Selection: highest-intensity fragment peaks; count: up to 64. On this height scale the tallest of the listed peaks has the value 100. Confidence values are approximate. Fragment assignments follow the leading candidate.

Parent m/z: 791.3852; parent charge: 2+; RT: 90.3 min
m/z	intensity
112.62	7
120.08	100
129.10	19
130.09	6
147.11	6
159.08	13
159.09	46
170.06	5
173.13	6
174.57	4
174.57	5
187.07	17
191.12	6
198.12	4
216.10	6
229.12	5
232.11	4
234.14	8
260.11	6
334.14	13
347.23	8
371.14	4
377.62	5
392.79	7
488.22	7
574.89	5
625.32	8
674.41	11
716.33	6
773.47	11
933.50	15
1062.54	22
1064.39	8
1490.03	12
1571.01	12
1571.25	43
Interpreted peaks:
120.08: Imm-F
159.09: Imm-W
1062.54: y9
129.10: y1-H2O
187.07: b2
933.50: y8
334.14: b3
159.08: a2
674.41: y6
773.47: y7
234.14: y2
347.23: y3
488.22: internal C[Carbamidomethyl]VID
130.09: y1-NH3
260.11: internal C[Carbamidomethyl]V
147.11: y1
229.12: internal ID
232.11: internal C[Carbamidomethyl]V-CO
Top candidate: DAFWEC[Carbamidomethyl]VIDVISK
P(correct): 99%
Mods: carbamidomethylation on C6
Intensity explained: 68%
Backbone bonds with an ion: 9 of 12
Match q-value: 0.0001
Protein match: Cytochrome c oxidase assembly factor 6 homolog (A0A3Q0KLZ7)
Residues: 21-33
Organism: Schistosoma mansoni
Precursor neutral mass: 1580.756 Da

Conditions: Derived from Schistosoma mansoni. Experimental condition: material: esophageal fragment; time: adult, 45 days after mouse infection. The protein sample was treated with trypsin for digestion.